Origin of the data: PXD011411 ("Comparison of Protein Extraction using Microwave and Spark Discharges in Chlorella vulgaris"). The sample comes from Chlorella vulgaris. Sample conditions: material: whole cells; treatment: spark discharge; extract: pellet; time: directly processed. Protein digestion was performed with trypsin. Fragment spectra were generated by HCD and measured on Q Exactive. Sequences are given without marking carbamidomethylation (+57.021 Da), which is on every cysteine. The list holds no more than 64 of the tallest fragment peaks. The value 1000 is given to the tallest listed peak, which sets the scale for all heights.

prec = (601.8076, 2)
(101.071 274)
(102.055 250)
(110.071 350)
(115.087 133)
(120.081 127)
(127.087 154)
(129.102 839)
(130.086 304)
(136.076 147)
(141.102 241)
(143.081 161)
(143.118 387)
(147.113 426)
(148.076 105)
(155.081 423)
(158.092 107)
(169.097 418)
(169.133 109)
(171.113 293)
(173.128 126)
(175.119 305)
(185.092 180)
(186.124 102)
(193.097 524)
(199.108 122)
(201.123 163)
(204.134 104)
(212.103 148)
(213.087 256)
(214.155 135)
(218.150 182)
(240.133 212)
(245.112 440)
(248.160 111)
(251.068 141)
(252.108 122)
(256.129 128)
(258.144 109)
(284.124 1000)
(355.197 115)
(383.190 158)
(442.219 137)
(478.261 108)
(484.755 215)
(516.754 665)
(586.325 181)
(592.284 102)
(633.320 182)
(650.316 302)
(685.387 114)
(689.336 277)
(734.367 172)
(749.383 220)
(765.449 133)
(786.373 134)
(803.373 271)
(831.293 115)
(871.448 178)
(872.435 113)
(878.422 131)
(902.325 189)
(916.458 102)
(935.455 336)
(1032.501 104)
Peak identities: 102.055 (imm(E)); 129.102 (y1-H2O); 130.086 (y1-NH3); 143.118 (a2); 147.113 (y1); 171.113 (b2); 201.123 (y2-NH3); 218.150 (y2); 284.124 (internal-PGE); 383.190 (internal-PGEV); 484.755 (y10-CH4SO++); 516.754 (y10++); 650.316 (y6); 685.387 (y7-CH4SO); 749.383 (y7); 871.448 (y9-CH4SO); 878.422 (y8); 935.455 (y9); 1032.501 (y10)
Candidate: VAPGEVGDM[Oxidation]IAK [confident, 99%]
Modifications: oxidation on M9 | Elemental formula: C51H87N13O18S | Matched intensity: 43% | Bond coverage: 7 of 11 | Protein match: Small ribosomal subunit protein uS15 N-terminal domain-containing protein (D9Q98_006218, A0A9D4TX63) | Order not fixed by the main ion series: V1-A2, G7-I10